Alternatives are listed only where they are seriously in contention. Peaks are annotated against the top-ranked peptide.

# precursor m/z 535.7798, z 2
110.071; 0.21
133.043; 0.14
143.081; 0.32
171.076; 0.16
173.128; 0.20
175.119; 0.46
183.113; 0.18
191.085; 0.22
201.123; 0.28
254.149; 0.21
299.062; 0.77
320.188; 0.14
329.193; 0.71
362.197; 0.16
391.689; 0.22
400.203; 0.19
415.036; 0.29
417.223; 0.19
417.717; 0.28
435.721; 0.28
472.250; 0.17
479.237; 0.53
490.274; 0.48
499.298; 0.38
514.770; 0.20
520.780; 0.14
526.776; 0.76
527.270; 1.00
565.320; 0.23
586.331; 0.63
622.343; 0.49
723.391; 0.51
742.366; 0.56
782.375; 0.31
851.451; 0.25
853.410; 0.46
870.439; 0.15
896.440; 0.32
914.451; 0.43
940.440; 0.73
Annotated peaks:
133.04 immonium C(cam)
173.13 a2
175.12 y1
183.11 b2-H2O
201.12 b2
254.15 b3-H2O
320.19 y6++
329.19 y3
391.69 y7-NH3++
400.20 y7++
435.72 y8++
479.24 y9++
526.78 p-H2O++
527.27 p-NH3++
565.32 y5-NH3
622.34 y6-NH3
742.37 b7
782.38 y7-NH3
853.41 y8-NH3
870.44 y8
896.44 b9
940.44 y9-NH3
Assignment: ISAC[Carbamidomethyl]GPRPGR [0.99]
Chemical formula: C43H75N17O13S
Theoretical neutral mass: 1069.5451 Da
Mass error: -0.0 ppm
Cleavages seen: 6 of 9
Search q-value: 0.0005

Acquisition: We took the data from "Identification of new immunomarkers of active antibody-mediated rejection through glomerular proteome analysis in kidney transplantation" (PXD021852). The analysed material came from Homo sapiens. Recorded for this sample: material: laser-microdissected glomeruli from FFPE kidney allograft biopsy. The peptides come from proteins digested with trypsin. The instrument in this experiment was Orbitrap Fusion Lumos.